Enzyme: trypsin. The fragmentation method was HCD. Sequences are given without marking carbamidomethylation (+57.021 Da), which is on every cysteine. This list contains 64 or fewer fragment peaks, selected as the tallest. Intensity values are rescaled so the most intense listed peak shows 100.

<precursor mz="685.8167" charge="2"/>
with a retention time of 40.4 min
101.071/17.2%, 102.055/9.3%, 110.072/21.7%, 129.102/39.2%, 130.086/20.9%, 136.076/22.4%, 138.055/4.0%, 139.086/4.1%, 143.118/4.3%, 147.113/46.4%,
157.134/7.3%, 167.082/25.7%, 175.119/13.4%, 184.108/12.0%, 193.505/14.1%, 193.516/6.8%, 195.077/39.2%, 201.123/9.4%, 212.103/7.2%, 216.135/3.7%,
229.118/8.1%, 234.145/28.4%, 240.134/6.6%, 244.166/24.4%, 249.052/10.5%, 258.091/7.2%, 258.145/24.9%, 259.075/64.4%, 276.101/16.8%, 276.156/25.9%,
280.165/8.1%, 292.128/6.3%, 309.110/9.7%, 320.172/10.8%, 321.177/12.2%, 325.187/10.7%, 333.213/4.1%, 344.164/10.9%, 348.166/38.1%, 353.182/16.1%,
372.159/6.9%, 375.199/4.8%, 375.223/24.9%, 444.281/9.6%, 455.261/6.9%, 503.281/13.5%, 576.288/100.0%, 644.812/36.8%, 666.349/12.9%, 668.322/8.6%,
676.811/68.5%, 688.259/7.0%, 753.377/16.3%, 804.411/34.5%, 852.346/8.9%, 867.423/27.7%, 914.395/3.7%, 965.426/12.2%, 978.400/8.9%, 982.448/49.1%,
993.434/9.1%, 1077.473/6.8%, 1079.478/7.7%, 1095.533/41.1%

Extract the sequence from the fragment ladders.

Precursor: m/z 685.8167; charge: 2+; neutral mass: 1369.619 Da.

y series, C-terminal residue first, counted from water plus a proton (19.018):
y1 147.113: +128.095 = K
y2 276.156: +129.043 = E
y3 375.223: +99.067 = V
y4 503.281: +128.058 = Q
y5 666.349: +163.068 = Y
y6 753.377: +87.028 = S
y7 867.423: +114.046 = N
y8 982.448: +115.025 = D
y9 1095.533: +113.085 = L/I
Intact peptide (MH+) less the final y ion: 275.09 = a gap that may be M(+15.99) + Q (this step gives no order)

These singly charged ions give only part of the sequence: [gap 275.09]LDNSYQVEK. I and L are not distinguished.

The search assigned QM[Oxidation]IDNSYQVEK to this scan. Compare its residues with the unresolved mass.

QM[Oxidation] accounts for the 275.09 gap (calc. 275.094).
Peptide mass: 1369.618 Da (calculated).

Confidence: confident, 99%
What each peak is: 101.07 (a1), 102.06 (E immonium), 129.10 (y1-18), 130.09 (y1-17), 136.08 (Y immonium), 147.11 (y1), 201.12 (ID-28 internal), 212.10 (b2-64), 229.12 (ID internal), 258.09 (b2-18), 258.15 (y2-18), 259.08 (b2-17), 276.10 (b2), 276.16 (y2), 292.13 (YQ internal), 325.19 (b3-64), 372.16 (b3-17), 375.22 (y3), 503.28 (y4), 666.35 (y5), 676.81 (precursor-18^2), 688.26 (b6-17), 753.38 (y6), 867.42 (y7), 965.43 (y8-17), 978.40 (b8-18), 982.45 (y8), 1077.47 (b9-18), 1095.53 (y9)